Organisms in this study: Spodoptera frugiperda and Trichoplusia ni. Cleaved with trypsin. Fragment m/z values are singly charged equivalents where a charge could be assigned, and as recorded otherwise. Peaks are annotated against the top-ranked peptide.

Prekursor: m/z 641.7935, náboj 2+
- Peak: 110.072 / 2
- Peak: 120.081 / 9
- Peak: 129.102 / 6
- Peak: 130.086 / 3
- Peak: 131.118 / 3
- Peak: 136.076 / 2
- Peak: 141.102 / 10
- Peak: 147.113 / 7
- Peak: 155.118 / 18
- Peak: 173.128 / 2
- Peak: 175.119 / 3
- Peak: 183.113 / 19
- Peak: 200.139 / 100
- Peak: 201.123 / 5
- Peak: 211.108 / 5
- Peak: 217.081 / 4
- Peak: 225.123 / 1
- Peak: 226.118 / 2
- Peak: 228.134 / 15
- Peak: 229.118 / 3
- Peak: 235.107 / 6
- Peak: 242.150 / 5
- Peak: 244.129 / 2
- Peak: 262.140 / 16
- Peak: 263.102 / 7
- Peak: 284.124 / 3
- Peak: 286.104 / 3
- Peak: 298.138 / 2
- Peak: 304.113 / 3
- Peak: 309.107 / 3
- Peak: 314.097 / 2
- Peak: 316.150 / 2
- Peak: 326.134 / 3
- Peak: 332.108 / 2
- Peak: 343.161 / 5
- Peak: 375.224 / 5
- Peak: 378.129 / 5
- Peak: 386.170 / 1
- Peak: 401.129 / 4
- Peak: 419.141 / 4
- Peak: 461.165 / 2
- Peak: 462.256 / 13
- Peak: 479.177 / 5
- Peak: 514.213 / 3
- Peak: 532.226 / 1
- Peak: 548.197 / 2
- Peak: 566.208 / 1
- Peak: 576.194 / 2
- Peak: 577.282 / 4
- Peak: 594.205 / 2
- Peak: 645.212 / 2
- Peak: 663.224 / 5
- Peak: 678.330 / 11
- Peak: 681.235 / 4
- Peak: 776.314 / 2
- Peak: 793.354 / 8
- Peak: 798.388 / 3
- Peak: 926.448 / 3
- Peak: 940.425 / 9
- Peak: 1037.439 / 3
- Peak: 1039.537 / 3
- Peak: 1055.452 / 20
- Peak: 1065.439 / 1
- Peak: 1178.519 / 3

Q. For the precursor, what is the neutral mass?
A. 1281.572 Da, where the mass equals 2 times (m/z − 1.00728).

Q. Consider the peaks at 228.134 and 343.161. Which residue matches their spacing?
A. The peaks are 115.027 apart, matching aspartate (D) with residue mass 115.027.

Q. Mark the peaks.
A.
147.113 → y1
262.140 → y2
375.224 → y3
462.256 → y4
577.282 → y5
678.330 → y6
793.354 → y7
940.425 → y8
1055.452 → y9
228.134 → b2
343.161 → b3
129.102 → y1-H2O
130.086 → y1-NH3
244.129 → y2-H2O
1037.439 → y9-H2O
211.108 → b2-NH3
326.134 → b3-NH3
200.139 → a2
173.128 → int. SI-CO
183.113 → int. SI-H2O
201.123 → int. SI
217.081 → int. DT
229.118 → int. ID
235.107 → int. DF-CO
263.102 → int. DF
286.104 → int. TDS-H2O
298.138 → int. DSI-H2O
304.113 → int. TDS
314.097 → int. DTD-H2O
316.150 → int. DSI
332.108 → int. DTD
378.129 → int. DFD
419.141 → int. DTDS
479.177 → int. DFDT
120.081 → imm(F)

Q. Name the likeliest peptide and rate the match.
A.
  NIDFDTDSIDK (confidence 0.99)

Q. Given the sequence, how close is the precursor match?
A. From the calculated m/z, 641.7935, an error of 0.0 ppm follows.

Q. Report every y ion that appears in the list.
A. y1, y2, y3, y4, y5, y6, y7, y8 and y9.